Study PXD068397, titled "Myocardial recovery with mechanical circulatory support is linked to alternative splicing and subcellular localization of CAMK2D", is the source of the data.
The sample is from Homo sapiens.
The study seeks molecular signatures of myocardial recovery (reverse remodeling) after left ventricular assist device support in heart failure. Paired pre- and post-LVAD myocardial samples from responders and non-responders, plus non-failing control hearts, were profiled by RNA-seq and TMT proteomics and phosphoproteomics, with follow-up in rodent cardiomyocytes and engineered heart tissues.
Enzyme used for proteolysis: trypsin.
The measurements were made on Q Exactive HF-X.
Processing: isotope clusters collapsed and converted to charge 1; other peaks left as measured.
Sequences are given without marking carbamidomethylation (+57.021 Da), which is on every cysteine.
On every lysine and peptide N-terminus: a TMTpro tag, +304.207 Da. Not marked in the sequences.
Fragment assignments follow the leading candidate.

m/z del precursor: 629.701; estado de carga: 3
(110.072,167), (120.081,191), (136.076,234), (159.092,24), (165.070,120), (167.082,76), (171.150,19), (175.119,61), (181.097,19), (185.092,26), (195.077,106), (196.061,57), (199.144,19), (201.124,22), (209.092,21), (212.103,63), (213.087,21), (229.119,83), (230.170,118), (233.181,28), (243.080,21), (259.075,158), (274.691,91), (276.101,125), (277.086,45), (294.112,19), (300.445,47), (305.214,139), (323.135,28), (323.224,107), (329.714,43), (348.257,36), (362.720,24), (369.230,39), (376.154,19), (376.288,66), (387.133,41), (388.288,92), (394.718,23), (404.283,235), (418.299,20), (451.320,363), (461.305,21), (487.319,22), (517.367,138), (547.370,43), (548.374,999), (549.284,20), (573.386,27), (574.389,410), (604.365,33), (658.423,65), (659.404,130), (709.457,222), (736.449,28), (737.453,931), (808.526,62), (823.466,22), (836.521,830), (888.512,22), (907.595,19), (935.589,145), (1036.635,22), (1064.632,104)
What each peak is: y1 = 451.32 | y2 = 548.37 | y2++ = 274.69 | y4 = 823.47 | b1 = 404.28 | b2 = 517.37 | b3 = 574.39 | b4 = 737.45 | b5 = 836.52 | b6 = 935.59 | b7 = 1064.63 | y3-H2O = 658.42 | y3-NH3 = 659.40 | y5-CH4SO = 888.51 | a1 = 376.29 | a4 = 709.46 | a5 = 808.53 | a6 = 907.60 | a7 = 1036.64 | internal VV-CO = 171.15 | internal VV = 199.14 | internal VE-CO = 201.12 | internal VE = 229.12 | internal EM(ox)-H2O = 259.08 | internal M(ox)Q = 276.10 | internal EM(ox) = 277.09 | internal VEM(ox) = 376.15 | Imm-Y = 136.08 | cleaved tag = 305.21
Interpretation: VLGYVVEM(ox)QPK - 99%
Chemical formula: C74[13C]14H145N15[15N]4O23S
Theoretical neutral mass: 1886.0833 Da
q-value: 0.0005
Protein match: Titin (TTN, Q8WZ42)
Location: 25171-25181
Species: Homo sapiens
Residues whose order the peaks leave open: M8-Q9